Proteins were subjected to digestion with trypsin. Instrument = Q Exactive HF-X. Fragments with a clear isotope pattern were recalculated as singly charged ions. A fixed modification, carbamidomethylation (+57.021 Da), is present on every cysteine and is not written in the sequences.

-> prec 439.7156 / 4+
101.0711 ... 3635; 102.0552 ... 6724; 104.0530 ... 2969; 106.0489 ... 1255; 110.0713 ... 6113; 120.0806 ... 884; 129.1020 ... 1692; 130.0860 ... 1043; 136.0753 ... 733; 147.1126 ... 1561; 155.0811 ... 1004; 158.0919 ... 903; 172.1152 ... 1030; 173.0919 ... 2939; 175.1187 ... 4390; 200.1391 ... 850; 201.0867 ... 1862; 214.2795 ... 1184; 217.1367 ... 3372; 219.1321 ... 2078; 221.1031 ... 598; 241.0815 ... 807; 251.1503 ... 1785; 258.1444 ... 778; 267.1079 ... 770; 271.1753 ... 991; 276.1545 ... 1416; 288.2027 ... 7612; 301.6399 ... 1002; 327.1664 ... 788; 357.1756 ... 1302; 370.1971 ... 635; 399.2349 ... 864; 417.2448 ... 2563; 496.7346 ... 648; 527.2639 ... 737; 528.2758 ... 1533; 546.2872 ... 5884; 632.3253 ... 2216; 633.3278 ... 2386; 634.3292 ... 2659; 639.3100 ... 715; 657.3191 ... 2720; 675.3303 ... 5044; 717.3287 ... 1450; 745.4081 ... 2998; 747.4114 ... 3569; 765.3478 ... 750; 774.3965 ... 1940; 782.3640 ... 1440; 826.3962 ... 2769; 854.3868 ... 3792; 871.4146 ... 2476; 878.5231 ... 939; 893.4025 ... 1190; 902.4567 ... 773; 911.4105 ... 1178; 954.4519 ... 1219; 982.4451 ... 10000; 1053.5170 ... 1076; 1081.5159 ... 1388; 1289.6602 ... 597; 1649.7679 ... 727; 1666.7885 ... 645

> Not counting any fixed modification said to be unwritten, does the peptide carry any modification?
Modifications to report: none.

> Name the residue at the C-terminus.
Arginine (R).

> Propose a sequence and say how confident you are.
* AEEHHLHQVEEELR, high, 99%

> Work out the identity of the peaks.
immonium Q	101.0711
immonium E	102.0552
immonium H	110.0713
y1-NH3	158.0919
a2	173.0919
y1	175.1187
b2	201.0867
internal HL	251.1503
internal EH	267.1079
y2-NH3	271.1753
y2	288.2027
internal QVE	357.1756
y3-H2O	399.2349
y3	417.2448
y4-H2O	528.2758
y4	546.2872
y5-H2O	657.3191
y5	675.3303
b6	717.3287
y6	774.3965
b13-H2O++	782.3640
a7	826.3962
b7	854.3868
y7	902.4567
a8	954.4519
b8	982.4451
a9	1053.5170
b9	1081.5159
y10	1289.6602
y13-H2O	1666.7885

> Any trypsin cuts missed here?
Missed sites: 0.

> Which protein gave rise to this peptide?
Chromogranin-A isoform X1 (LOC108698650, A0A8J0TBN6), residues 337 to 350; the same sequence is also encoded elsewhere (other genes: 1).